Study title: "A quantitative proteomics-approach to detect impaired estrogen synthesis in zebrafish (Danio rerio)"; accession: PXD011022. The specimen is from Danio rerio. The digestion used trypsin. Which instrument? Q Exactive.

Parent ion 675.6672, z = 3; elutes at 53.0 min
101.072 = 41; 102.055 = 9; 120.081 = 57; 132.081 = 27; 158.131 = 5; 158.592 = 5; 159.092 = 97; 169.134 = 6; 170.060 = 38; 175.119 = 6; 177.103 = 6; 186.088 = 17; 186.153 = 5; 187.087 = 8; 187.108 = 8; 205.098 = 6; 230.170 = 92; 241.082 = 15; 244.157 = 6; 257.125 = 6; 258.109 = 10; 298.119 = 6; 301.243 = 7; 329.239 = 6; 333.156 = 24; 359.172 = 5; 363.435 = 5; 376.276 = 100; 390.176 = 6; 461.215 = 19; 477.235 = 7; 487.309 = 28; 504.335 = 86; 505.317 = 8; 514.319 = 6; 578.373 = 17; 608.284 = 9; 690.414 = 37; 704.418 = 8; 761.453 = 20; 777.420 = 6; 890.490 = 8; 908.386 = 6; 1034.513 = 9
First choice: FGQAGFNADVQEAWQK[TMT6plex]
Confidence: firm
Formula: C89[13C]4H134N23[15N]O27
Monoisotopic mass: 2023.9955 Da
Error: -7.7 ppm
Intensity explained: 77%
Protein: Hemoglobin subunit beta-1 (ba1, Q90486)
Protein positions: 119-134
Marked peaks: y1 = 376.276; imm. W = 159.092; cleaved tag = 230.170; y2 = 504.335; imm. F = 120.081; imm. Q = 101.072; y3 = 690.414; y2-NH3 = 487.309; b3 = 333.156; y4 = 761.453; b5 = 461.215; internal-GQ = 186.088; internal-QE = 258.109; b6 = 608.284; imm. E = 102.055; y5 = 890.490; b2-H2O = 187.087; b9 = 908.386; internal-AGFN = 390.176; a2 = 177.103; b2 = 205.098; internal-GQA = 257.125; y2-NH3++ = 244.157